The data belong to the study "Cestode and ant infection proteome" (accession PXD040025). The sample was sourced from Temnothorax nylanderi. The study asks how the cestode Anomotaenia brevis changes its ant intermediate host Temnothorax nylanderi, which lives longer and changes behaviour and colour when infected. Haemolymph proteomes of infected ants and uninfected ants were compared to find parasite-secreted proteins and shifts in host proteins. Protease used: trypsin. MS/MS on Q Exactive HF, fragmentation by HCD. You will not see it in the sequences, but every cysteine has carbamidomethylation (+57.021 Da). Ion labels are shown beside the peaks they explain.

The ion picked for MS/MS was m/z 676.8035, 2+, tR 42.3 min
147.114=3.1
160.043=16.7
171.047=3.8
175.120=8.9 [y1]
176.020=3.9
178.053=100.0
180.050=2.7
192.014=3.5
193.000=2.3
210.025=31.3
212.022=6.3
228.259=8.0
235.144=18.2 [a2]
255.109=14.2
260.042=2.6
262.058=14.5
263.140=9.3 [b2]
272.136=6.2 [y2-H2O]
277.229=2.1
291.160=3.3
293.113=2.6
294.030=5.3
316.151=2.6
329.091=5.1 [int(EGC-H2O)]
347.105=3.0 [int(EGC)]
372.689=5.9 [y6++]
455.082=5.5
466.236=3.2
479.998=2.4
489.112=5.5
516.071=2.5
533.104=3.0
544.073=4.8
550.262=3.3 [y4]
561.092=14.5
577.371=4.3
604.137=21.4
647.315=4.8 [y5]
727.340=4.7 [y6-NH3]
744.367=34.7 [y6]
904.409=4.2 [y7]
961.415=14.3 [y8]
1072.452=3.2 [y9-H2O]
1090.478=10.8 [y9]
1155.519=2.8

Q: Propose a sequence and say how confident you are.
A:
1. VYEGCPPPYDR - almost certain, 99%

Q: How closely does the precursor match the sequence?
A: Compared with the calculated m/z (676.8006), the error amounts to +4.3 ppm.

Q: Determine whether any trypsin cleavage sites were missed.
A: Zero missed sites.

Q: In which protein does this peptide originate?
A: Large ribosomal subunit protein uL13 (LOC112464517, A0A6J1QX93, Temnothorax curvispinosus), residues 106 to 116 (not unique: other genes encoding it, 1).